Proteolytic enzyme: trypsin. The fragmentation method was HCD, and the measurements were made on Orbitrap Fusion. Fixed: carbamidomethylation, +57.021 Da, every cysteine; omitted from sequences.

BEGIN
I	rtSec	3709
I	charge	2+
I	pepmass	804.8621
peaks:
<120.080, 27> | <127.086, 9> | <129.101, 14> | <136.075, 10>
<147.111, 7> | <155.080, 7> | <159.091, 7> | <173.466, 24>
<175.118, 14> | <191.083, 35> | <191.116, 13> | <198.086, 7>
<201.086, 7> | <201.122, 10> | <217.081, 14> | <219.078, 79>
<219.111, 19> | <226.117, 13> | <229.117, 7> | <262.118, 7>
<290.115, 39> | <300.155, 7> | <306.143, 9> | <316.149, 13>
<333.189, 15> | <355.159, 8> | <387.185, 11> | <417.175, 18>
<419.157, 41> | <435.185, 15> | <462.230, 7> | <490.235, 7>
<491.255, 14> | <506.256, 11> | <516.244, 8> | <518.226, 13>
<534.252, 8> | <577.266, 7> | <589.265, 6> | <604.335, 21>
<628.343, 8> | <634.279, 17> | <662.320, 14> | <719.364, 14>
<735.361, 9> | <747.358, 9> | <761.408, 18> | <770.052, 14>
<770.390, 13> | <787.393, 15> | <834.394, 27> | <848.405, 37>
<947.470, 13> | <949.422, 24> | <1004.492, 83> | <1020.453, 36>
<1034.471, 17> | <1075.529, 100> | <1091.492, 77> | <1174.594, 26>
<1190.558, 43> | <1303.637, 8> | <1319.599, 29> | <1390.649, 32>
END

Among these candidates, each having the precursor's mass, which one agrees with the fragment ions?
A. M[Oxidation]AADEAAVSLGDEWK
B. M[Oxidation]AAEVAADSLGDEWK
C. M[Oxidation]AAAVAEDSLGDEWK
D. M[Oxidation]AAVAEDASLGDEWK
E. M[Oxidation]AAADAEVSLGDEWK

Option B. Ion matches (b and y): 13 for A, 18 for B, 12 for C, 13 for D and 11 for E.

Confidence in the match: 99%
Fragment matches: 129.101 is y1-H2O, 147.111 is y1, 155.080 is b2-CH4SO, 159.091 is Imm-W, 191.083 is a2, 201.086 is internal-AE, 201.122 is internal-SL, 219.078 is b2, 226.117 is b3-CH4SO, 229.117 is internal-EV, 262.118 is a3, 290.115 is b3, 300.155 is internal-AEV, 316.149 is internal-DSL, 333.189 is y2, 355.159 is b4-CH4SO, 387.185 is internal-ADSL, 419.157 is b4, 462.230 is y3, 518.226 is b5, 577.266 is y4, 589.265 is b6, 634.279 is y5, 747.358 is y6, 834.394 is y7, 949.422 is y8, 1020.453 is y9, 1091.492 is y10, 1190.558 is y11, 1319.599 is y12, 1390.649 is y13